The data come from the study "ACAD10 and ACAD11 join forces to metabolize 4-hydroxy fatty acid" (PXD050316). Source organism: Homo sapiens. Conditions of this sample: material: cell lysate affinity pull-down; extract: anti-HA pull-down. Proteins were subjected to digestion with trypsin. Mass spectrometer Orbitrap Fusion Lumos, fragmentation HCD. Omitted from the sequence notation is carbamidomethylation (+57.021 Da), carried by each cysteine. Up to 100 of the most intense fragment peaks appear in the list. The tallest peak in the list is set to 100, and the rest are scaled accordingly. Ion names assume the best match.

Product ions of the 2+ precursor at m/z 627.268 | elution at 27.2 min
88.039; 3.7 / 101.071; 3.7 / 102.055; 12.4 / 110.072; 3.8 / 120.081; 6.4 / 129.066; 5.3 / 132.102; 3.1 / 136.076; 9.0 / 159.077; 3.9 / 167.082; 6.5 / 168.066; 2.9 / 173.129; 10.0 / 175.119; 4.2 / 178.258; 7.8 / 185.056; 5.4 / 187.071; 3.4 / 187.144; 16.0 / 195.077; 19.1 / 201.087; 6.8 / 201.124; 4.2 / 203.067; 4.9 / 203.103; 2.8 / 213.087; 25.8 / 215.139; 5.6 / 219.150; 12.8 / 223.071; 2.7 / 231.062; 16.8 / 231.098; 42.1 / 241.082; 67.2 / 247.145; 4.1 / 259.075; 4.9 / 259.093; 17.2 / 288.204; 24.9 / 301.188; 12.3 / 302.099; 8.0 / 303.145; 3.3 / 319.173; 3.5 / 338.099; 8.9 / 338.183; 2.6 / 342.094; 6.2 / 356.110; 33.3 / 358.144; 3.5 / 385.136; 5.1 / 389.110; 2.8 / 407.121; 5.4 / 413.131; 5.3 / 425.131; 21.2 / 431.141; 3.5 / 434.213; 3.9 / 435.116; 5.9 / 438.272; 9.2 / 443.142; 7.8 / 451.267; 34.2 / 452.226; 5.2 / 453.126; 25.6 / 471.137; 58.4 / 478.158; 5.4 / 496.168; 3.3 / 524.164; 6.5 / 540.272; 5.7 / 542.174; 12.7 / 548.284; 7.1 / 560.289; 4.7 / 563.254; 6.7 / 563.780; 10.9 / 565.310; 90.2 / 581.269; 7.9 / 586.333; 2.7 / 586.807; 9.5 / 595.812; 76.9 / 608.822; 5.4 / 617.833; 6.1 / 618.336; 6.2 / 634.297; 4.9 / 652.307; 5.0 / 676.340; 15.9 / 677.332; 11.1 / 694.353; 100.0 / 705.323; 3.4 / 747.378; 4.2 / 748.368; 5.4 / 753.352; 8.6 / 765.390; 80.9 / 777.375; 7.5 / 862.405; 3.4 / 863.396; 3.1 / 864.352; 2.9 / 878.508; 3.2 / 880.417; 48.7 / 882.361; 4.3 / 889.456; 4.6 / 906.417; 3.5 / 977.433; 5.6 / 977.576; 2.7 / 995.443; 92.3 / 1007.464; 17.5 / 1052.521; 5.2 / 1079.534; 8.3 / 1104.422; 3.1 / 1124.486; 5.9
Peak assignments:
imm. D: 88.04
a1: 102.06
y1: 132.10
imm. Y: 136.08
internal-DA-CO: 159.08
internal-DA: 187.07
internal-AE: 201.09
internal-DD-CO: 203.07
internal-DD: 231.06
a2: 231.10
b2-H2O: 241.08
b2: 259.09
y2: 288.20
internal-DDA: 302.10
b3-H2O: 356.11
internal-EDDA: 431.14
internal-NYR: 434.21
y3: 451.27
b4-H2O: 471.14
b5-H2O: 542.17
y4-NH3: 548.28
internal-ENYR: 563.25
y4: 565.31
y5-H2O: 676.34
y5-NH3: 677.33
y5: 694.35
y6-H2O: 747.38
y6-NH3: 748.37
y6: 765.39
y7-H2O: 862.41
y7-NH3: 863.40
y7: 880.42
y8-H2O: 977.43
y8: 995.44
b9-H2O: 1104.42
y9: 1124.49
Peptide call: EEDDAENYRL
Reliability: confident
Mods: none
Chemical formula: C51H76N14O23
Calculated monoisotopic mass: 1252.5208 Da
Backbone bonds with an ion: 9 of 9
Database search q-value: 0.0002
Protein: Dimethyladenosine transferase 1, mitochondrial (TFB1M, Q8WVM0)
Organism: Homo sapiens
Order taken from the database: none